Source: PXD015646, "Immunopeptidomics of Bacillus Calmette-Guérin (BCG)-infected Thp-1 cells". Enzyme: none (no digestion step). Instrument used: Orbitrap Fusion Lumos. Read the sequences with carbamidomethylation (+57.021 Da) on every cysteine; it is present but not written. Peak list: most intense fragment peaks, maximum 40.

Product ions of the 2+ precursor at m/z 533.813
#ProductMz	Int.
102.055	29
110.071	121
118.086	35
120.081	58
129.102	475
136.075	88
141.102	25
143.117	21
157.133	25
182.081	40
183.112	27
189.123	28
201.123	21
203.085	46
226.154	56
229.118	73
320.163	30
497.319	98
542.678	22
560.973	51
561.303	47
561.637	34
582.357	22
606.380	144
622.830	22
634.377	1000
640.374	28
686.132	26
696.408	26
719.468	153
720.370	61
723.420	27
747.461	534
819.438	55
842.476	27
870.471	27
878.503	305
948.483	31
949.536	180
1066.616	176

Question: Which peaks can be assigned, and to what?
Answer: 110.07: Imm-H; 118.09: y1; 189.12: y2; 203.09: internal-MA; 320.16: y3; 497.32: b4; 606.38: a5; 634.38: b5; 719.47: a6; 747.46: b6; 878.50: b7; 949.54: b8; 1066.62: precursor

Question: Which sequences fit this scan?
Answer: RLLNHIMAV
Confidence: high

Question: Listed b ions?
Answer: b4, b5, b6, b7 and b8.

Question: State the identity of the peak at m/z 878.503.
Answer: The ion observed at m/z 878.503 is b7. It represents the first 7 residues (RLLNHIM), charge 1+.

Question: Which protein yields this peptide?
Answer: NADH dehydrogenase [ubiquinone] iron-sulfur protein 2, mitochondrial (NDUFS2, O75306, Homo sapiens), residues 179 to 187.

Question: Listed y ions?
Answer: y1, y2 and y3.